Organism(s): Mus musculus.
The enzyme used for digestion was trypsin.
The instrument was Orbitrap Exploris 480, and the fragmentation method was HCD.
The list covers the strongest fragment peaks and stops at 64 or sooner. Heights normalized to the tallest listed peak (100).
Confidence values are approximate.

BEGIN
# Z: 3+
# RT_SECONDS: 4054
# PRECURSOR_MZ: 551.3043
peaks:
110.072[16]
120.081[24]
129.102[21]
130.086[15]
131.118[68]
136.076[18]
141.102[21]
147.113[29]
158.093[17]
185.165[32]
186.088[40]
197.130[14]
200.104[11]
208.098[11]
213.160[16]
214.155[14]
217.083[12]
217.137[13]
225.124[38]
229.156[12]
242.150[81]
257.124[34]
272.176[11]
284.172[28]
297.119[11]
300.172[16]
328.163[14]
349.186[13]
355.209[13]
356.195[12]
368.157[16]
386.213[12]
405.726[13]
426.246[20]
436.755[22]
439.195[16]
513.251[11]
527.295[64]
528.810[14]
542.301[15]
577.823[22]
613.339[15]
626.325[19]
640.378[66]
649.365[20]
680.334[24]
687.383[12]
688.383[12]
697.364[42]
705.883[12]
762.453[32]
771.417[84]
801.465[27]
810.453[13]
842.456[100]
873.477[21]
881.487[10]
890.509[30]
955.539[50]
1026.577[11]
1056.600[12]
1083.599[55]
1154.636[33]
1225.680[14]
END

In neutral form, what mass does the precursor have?
1650.891 Da. Working: subtract the proton mass 1.00728 from the m/z, then multiply by 3.

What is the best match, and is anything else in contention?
{"LQNAAAGALAMLTAAHK": "very high, 99%"}

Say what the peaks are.
m/z 110.072: immonium H
m/z 129.102: y1-H2O
m/z 130.086: y1-NH3
m/z 147.113: y1
m/z 158.093: internal NA-CO
m/z 186.088: internal NA
m/z 200.104: internal AAG
m/z 214.155: a2
m/z 225.124: b2-NH3
m/z 242.150: b2
m/z 257.124: internal NAA
m/z 284.172: y2
m/z 328.163: internal NAAA
m/z 355.209: y3
m/z 356.195: b3
m/z 386.213: y7²⁺
m/z 426.246: y4
m/z 527.295: y5
m/z 542.301: y11²⁺
m/z 577.823: y12²⁺
m/z 613.339: y13²⁺
m/z 626.325: b7
m/z 640.378: y6
m/z 680.334: b8-NH3
m/z 697.364: b8
m/z 705.883: y15²⁺
m/z 771.417: y7
m/z 810.453: b9
m/z 842.456: y8
m/z 881.487: b10
m/z 955.539: y9
m/z 1026.577: y10
m/z 1083.599: y11
m/z 1154.636: y12
m/z 1225.680: y13

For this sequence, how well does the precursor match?
The calculated m/z equals 551.3031; accordingly, the error equals +2.1 ppm.

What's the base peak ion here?
That's y8 at m/z 842.456, in other words the last 8 residues (AMLTAAHK), charge 1+.